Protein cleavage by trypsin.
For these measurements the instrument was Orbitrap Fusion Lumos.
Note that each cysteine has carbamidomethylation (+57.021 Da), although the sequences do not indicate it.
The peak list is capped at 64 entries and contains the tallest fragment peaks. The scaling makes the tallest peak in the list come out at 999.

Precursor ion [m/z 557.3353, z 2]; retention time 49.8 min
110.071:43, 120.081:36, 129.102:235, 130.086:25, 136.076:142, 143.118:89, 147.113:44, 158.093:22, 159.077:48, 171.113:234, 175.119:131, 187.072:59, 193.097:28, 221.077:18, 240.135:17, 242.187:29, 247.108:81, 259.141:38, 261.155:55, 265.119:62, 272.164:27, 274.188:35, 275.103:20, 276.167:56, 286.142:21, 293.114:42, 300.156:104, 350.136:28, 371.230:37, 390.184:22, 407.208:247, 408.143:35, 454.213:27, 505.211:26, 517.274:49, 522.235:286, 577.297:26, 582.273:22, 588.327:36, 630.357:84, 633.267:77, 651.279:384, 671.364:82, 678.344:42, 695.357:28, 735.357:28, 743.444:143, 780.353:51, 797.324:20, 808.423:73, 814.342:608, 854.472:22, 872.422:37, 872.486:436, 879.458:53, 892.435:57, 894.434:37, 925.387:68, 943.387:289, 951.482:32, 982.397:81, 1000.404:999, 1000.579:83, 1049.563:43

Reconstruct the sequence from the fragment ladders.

In neutral form, the 2+ precursor at m/z 557.3353 has a mass of 1112.656 Da.

y-ion series, C-terminus onward, starting at 19.018 (water plus a proton):
y1 175.119: +156.101 = R
y2 274.188: +99.069 = V
y4 517.274: +243.086 = a gap that could be D + Q, or E + N, or G + W
y5 630.357: +113.083 = L/I
y6 743.444: +113.087 = L/I
y7 872.486: +129.042 = E
y8 1000.579: +128.093 = K
Gap from the last y ion to MH+: 113.08 = L/I

From a start of one proton (1.007), the b ions read from the N-terminal end:
b2 242.187: +241.180 = a gap that could be K + L/I
b3 371.230: +129.043 = E

From these steps alone: LKELL(243.086 Da)VR. L is written for L/I.

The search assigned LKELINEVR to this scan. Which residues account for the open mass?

243.086: NE, 243.086 by calculation
Whole peptide: calculated 1112.655 Da, measured 1112.656.

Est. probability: 99%
Peak annotations: y7 at 872.486 | y6 at 743.444 | y1 at 175.119 | y5 at 630.357 | y8 at 1000.579 | y4 at 517.274 | y4++ at 259.141 | b3 at 371.230 | y2 at 274.188 | b2 at 242.187 | y1-NH3 at 158.093 | y7-H2O at 854.472
Looks chimeric with: LGEYEDMTR (2+), giving b2 at 171.113 | y2 at 276.167 | b3 at 300.156 | y3 at 407.208 | y4 at 522.235 | y5 at 651.279 | y6 at 814.342 | y7 at 943.387 | y8 at 1000.404